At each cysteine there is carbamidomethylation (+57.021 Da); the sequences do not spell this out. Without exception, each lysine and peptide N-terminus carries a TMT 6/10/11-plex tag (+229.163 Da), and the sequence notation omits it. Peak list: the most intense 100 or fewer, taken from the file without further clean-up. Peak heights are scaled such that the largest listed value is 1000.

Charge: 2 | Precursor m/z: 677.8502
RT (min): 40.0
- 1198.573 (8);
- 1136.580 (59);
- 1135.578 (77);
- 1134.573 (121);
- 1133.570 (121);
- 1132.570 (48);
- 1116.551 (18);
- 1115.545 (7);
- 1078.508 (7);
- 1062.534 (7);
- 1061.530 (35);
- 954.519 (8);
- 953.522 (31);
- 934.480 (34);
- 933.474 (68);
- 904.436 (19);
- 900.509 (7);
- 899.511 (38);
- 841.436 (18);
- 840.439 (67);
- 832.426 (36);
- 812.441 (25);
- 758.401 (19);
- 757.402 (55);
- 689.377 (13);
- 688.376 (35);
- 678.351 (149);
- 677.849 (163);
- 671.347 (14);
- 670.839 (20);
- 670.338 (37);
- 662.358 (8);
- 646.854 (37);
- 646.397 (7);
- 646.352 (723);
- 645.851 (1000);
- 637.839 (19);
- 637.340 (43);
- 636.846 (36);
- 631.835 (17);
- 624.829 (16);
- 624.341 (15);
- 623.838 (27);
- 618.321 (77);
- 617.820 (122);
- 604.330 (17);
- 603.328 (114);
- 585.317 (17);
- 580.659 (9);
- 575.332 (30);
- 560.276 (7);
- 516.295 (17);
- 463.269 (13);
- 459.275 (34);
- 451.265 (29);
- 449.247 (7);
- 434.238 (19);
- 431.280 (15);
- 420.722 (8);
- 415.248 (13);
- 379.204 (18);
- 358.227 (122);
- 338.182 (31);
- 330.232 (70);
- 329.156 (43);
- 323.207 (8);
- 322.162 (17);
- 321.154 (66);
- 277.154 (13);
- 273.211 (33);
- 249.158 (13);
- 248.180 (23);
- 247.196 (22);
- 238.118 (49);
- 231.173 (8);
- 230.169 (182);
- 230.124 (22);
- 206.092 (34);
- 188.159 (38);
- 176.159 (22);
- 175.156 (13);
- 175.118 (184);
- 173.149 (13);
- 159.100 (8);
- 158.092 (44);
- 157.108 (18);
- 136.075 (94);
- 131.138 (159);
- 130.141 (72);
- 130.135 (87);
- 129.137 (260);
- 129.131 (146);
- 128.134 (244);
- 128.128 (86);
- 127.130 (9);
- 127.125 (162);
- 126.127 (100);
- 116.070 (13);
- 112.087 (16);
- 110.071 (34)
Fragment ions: y1 175.118, y2 338.182, y3 451.265, b1 358.227, b2 459.275, b3 516.295, b4 603.328, b6 757.402, b7 904.436, y1-H2O 157.108, y1-NH3 158.092, y2-NH3 321.154, y3-NH3 434.238, y6-CH4SO 688.376, y8-CH4SO 832.426, y9-CH4SO 933.474, b4-H2O 585.317, b7-CH4SO 840.439, b8-CH4SO 953.522, a1 330.232, a2 431.280, a4 575.332, precursor-CH4SO++ 645.851, precursor++ 677.849, R-NH3 immonium 112.087, Y immonium 136.075, tag ion 230.169, reporter 126.127, reporter 127.125, reporter 127.130, reporter 128.128, reporter 128.134, reporter 129.131, reporter 129.137, reporter 130.135, reporter 130.141, reporter 131.138, tag ion iso1 231.173, b4 iso1 604.330, precursor-CH4SO++ iso1 646.352, precursor-CH4SO++ iso2 646.854, precursor++ iso1 678.351, y6-CH4SO iso1 689.377, b6 iso1 758.401, b7-CH4SO iso1 841.436, y9-CH4SO iso1 934.480, b8-CH4SO iso1 954.519
Possible sequences: {"QTGSPGM[Oxidation]IYR": "99%"}
Calculated monoisotopic mass: 1353.6914 Da; Share of listed intensity explained: 76%; Bonds covered: 8 of 9; Source protein: Voltage-gated potassium channel subunit beta-2 (Kcnab2, Q3UPV6); Protein's organism: Mus musculus; Observed mass: 1353.686 Da; Order taken from the database: P5-G6

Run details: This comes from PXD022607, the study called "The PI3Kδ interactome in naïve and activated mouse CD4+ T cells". This one is from Mus musculus. Sample conditions: material: CD4+ T cell blasts; extract: streptavidin affinity purification; mixed: p110δ-AviTag vs control pull-down, unstimulated vs TCR-stimulated. Proteolytic enzyme: trypsin. Mass spectrometer: Q Exactive Plus. Fragmentation method: HCD.